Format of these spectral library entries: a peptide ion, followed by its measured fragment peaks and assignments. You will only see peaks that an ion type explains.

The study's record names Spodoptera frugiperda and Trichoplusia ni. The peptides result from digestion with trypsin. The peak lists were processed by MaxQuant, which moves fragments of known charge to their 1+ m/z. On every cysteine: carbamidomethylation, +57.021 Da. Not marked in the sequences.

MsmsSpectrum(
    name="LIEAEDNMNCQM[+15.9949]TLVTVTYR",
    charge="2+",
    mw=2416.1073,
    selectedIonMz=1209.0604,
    mz=np.array([136.076, 175.119, 183.075, 199.180, 201.087, 227.175, 243.134, 312.118, 314.172, 330.129, 338.181, 356.217, 422.202, 427.254, 439.230, 445.155, 538.301, 639.346, 738.414, 851.498, 916.411, 952.548, 1035.582, 1099.587, 1163.644, 1323.675, 1387.670, 1437.714, 1501.713, 1568.749, 1682.802, 1797.836, 1926.879]),
    rel_int=np.array([5, 30, 6, 41, 9, 28, 9, 6, 8, 6, 19, 15, 5, 7, 83, 4, 28, 100, 44, 21, 5, 24, 15, 7, 14, 20, 10, 31, 12, 12, 5, 10, 4]),
    ion=["immonium Y", "y1", "internal EA-H2O", "a2", "internal EA", "b2", "internal IE", "internal EAE-H2O", "internal IEA", "internal EAE", "y2", "b3", "y3-NH3", "b4", "y3", "internal EAED", "y4", "y5", "y6", "y7", "b8", "y8", "y9-CH4SO", "y9", "y10-CH4SO", "y11-CH4SO", "y11", "y12-CH4SO", "y12", "y13-CH4SO", "y14-CH4SO", "y15-CH4SO", "y16-CH4SO"]
)
Probability: 99%

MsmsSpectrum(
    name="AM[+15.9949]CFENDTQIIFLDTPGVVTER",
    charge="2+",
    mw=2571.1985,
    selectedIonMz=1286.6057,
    mz=np.array([133.043, 175.119, 219.080, 280.111, 304.163, 308.072, 308.106, 315.111, 379.109, 405.210, 437.148, 504.278, 551.191, 655.218, 757.420, 858.467, 884.298, 973.496, 1086.579, 1096.369, 1233.647, 1346.731, 1459.818, 1587.873]),
    rel_int=np.array([10, 27, 15, 14, 5, 6, 11, 6, 19, 18, 14, 21, 5, 7, 76, 100, 5, 42, 33, 5, 83, 59, 25, 9]),
    ion=["immonium C(cam)", "y1", "b2", "internal CF-CO", "y2", "internal M[+15.9949]C", "internal CF", "b3-CH4SO", "b3", "y3", "internal CFE", "y4", "internal CFEN", "b5", "y7", "y8", "b7", "y9", "y10", "b9-NH3", "y11", "y12", "y13", "y14"]
)
Probability: 99%